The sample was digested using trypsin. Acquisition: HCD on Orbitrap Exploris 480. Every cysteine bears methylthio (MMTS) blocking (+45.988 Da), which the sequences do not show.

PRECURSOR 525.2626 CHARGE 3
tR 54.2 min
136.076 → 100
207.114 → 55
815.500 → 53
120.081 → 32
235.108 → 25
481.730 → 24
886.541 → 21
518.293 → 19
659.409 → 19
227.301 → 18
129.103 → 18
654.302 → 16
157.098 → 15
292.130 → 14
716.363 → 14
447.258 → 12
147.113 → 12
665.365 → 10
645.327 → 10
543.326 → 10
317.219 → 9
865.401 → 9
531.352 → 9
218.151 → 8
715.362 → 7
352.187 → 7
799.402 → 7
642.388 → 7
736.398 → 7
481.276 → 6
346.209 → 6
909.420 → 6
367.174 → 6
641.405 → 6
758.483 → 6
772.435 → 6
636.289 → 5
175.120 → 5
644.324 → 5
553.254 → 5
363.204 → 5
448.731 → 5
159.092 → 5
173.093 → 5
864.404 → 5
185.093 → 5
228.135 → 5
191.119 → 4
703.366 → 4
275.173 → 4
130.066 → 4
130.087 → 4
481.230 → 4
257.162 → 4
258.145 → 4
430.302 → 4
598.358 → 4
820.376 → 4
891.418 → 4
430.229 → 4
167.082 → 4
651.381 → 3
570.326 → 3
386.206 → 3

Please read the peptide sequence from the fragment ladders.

In neutral form, the 3+ precursor at m/z 525.2626 has a mass of 1572.766 Da.

y-ion series, C-terminus onward, starting at 19.018 (water plus a proton):
y1 147.113: +128.095 = K
y2 275.173: +128.060 = Q
y3 346.209: +71.036 = A
y4 447.258: +101.049 = T
y5 518.293: +71.035 = A
y6 665.365: +147.072 = F
y7 736.398: +71.033 = A
Mass difference, last y ion to MH+: 837.38 = an unread stretch

Start at 1.007 (a proton) and follow the b series from the N-terminus:
b? 367.174: +366.167 = an unread stretch
b? 553.254: +186.080 = W
b? 654.302: +101.048 = T
b? 909.420: +255.118 = an unread stretch

b 654.302 plus y 736.398 differs from the neutral mass plus two protons by 184.08 = a gap that may be P + S (this step gives no order)

These steps get as far as <366.167>WT<184.08>AFATAQK, leaving the gaps open.

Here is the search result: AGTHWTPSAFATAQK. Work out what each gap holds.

Gap 366.167 -> AGTH (366.165)
Gap 184.08 -> PS (184.085)
Calculated mass 1572.768 Da; observed 1572.766 Da.

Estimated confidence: confident
Fragment ions: 120.081: Imm-F | 518.293: y5 | 129.103: y1-H2O | 654.302: b6 | 447.258: y4 | 147.113: y1 | 665.365: y6 | 736.398: y7 | 346.209: y3 | 909.420: b9 | 367.174: b4 | 636.289: b6-H2O | 553.254: b5 | 159.092: Imm-W | 275.173: y2 | 130.087: y1-NH3 | 257.162: y2-H2O | 258.145: y2-NH3 | 820.376: b8-H2O | 891.418: b9-H2O | 430.229: y4-NH3